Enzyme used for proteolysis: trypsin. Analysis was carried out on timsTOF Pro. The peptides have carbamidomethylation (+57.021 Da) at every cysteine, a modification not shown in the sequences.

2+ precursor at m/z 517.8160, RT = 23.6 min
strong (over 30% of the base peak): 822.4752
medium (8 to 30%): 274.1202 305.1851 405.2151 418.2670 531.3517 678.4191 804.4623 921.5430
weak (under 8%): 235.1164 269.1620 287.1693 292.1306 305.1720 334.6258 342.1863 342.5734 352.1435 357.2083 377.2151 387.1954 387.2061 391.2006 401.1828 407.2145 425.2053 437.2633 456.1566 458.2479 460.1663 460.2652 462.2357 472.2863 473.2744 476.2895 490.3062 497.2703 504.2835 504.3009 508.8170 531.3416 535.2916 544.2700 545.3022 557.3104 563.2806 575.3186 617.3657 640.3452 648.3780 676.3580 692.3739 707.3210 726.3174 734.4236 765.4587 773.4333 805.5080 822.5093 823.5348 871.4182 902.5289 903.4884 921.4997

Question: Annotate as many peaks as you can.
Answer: 822.4752 is y8, 921.5430 is y9, 418.2670 is y4, 405.2151 is internal GSFL, 678.4191 is y6, 305.1851 is y3, 274.1202 is internal GSF-H2O, 531.3517 is y5, 804.4623 is y8-H2O, 292.1306 is internal GSF, 504.2835 is b5, 476.2895 is a5, 765.4587 is y7, 617.3657 is b6, 391.2006 is internal VGSF, 287.1693 is y3-H2O, 508.8170 is precursor-H2O++

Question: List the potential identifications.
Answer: {"IVGSFLIGTK": "99%"}